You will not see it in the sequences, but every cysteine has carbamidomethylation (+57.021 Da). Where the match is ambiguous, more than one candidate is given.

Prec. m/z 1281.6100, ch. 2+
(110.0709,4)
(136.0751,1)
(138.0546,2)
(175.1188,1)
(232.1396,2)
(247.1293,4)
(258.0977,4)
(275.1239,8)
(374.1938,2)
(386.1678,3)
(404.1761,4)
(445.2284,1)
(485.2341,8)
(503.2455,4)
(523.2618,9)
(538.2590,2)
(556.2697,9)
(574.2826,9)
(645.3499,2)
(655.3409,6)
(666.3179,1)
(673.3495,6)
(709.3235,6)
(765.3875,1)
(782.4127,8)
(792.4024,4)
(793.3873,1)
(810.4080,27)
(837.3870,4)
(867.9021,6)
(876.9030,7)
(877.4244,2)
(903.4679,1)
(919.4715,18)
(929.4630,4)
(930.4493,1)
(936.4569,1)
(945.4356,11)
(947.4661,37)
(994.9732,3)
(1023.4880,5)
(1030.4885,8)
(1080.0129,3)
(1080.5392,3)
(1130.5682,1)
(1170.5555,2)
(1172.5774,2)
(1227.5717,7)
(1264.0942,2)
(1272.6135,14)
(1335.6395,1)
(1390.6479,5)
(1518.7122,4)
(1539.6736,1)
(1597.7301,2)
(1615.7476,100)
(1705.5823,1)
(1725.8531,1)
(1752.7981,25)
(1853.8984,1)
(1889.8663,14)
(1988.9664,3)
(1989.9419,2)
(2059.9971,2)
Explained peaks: 1615.7476 is y14; 947.4661 is b9; 810.4080 is b8; 1752.7981 is y15; 919.4715 is a9; 1272.6135 is p-18(2+); 1889.8663 is y16; 945.4356 is y16(2+); 556.2697 is b6-18; 523.2618 is y4; 574.2826 is b6; 485.2341 is b5-18; 782.4127 is a8; 275.1239 is internal-HH; 1030.4885 is y18(2+); 1227.5717 is y11; 876.9030 is y15(2+); 709.3235 is y6; 673.3495 is b7; 655.3409 is b7-18; 867.9021 is y15-18(2+); 1390.6479 is y12; 1023.4880 is y9; 110.0709 is immonium H; 503.2455 is b5; 247.1293 is internal-HH-28; 929.4630 is b9-18; 404.1761 is b4; 837.3870 is y7; 792.4024 is b8-18; 1518.7122 is y13; 1080.0129 is y19(2+); 994.9732 is y17(2+); 386.1678 is b4-18; 2059.9971 is y18; 1172.5774 is b11; 374.1938 is internal-VHH; 1170.5555 is y10; 1597.7301 is y14-18; 232.1396 is y2; 136.0751 is immonium Y; 175.1188 is y1; 1853.8984 is b17; 445.2284 is internal-AVHH; 936.4569 is y8; 793.3873 is b8-17; 1335.6395 is b12; 930.4493 is b9-17; 1725.8531 is b16
Match: SSQTVAVHHPQYGFSVQGEYQGR, secure
Molecular formula: C112H164N34O36 | Calculated mass: 2561.2047 Da | Explained intensity: 93% | Protein: Nectin-3 (NECTIN3, Q9NQS3) | Location: 98-120 | Organism: Homo sapiens

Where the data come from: The biological material was derived from Homo sapiens. Experimental condition: material: urine; clinical group: healthy; extract: protein fraction (ultrafiltration retentate, digested); fraction: fraction 7-9; method: LC-MS/MS, Q Exactive. Fragmentation technique: HCD.